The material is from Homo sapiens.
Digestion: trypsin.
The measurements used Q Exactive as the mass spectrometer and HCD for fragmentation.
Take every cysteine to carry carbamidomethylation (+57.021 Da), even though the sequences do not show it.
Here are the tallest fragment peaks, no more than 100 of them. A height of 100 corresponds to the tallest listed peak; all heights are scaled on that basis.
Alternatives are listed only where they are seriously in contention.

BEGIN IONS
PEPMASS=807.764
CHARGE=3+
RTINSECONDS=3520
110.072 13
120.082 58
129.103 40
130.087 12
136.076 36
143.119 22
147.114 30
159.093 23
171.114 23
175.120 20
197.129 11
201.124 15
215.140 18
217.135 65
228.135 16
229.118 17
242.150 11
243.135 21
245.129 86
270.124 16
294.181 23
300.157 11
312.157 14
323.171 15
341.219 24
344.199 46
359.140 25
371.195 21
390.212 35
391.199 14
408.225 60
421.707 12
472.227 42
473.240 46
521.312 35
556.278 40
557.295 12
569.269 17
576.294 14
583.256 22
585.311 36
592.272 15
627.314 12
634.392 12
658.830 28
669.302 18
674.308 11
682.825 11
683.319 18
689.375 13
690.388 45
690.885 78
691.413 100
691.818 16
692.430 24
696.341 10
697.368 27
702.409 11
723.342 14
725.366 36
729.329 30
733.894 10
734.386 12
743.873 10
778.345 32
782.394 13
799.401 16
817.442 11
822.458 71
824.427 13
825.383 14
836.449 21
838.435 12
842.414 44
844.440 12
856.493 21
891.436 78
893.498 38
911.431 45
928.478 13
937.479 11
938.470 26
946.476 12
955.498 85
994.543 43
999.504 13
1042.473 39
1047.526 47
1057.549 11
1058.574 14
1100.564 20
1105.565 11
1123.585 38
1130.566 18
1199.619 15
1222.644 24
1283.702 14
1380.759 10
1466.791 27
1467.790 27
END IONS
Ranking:
1) LEQPM(ox)NLIPFVETAMGLLNFK (near certain)
PTMs: oxidation on M5; Theoretical neutral mass: 2420.2484 Da; Matched intensity: 45%; Bonds covered: 16 of 20; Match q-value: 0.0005; Protein: Citramalyl-CoA lyase, mitochondrial (CLYBL, Q8N0X4); Species: Homo sapiens; Observed mass: 2420.270 Da; Residues the ladder does not order: L1-E2, P4-N6, P9-F10
Ion assignments:
120.082,immonium F
129.103,y1-H2O
130.087,y1-NH3
147.114,y1
215.140,a2
243.135,b2
294.181,y2
341.219,internal NLI
344.199,internal PFV
359.140,internal PM(ox)N
371.195,b3
391.199,y3-NH3
408.225,y3
472.227,internal PM(ox)NL
473.240,internal PFVE
521.312,y4
585.311,internal PM(ox)NLI
634.392,y5
691.413,y6
729.329,b6
733.894,y13^2
822.458,y7
825.383,b7-NH3
842.414,b7
893.498,y8
937.479,b8-H2O
938.470,b8-NH3
955.498,b8
994.543,y9
1105.565,y10-H2O
1123.585,y10
1199.619,b10
1222.644,y11
1466.791,y13
1467.790,y13 13C